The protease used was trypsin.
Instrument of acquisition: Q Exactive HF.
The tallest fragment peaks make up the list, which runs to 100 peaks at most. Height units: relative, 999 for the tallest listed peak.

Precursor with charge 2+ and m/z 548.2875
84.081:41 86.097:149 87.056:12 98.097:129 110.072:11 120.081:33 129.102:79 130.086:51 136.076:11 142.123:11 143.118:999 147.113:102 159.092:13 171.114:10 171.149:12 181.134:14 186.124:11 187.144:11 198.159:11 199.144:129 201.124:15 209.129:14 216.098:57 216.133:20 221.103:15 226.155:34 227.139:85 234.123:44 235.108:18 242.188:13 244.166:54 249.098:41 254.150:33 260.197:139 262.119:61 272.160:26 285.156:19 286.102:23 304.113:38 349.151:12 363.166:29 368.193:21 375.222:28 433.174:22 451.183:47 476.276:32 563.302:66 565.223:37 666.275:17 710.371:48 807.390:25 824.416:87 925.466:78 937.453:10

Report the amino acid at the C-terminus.
Lysine, symbol K.

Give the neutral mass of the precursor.
1094.560 Da, from (m/z − 1.00728) × 2.

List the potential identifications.
(+57.02)-ITNFSTDIK (fairly high, 90%)

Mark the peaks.
a1 at 143.118, imm. L/I at 86.097, y2 at 260.197, y1 at 147.113, y7 at 824.416, y1-H2O at 129.102, y8 at 925.466, y5 at 563.302, NF internal at 262.119, TN internal at 216.098, a2 at 244.166, y1-NH3 at 130.086, y6 at 710.371, FSTD internal at 451.183, NF-CO internal at 234.123, imm. K-NH3 at 84.081, STD internal at 304.113, imm. F at 120.081, b2-H2O at 254.150, y4 at 476.276, TNF internal at 363.166, y3 at 375.222, b2 at 272.160, y7-NH3 at 807.390, STD-H2O internal at 286.102, b3-H2O at 368.193, FS internal at 235.108, y2-H2O at 242.188, imm. N at 87.056, NFS internal at 349.151, b1 at 171.114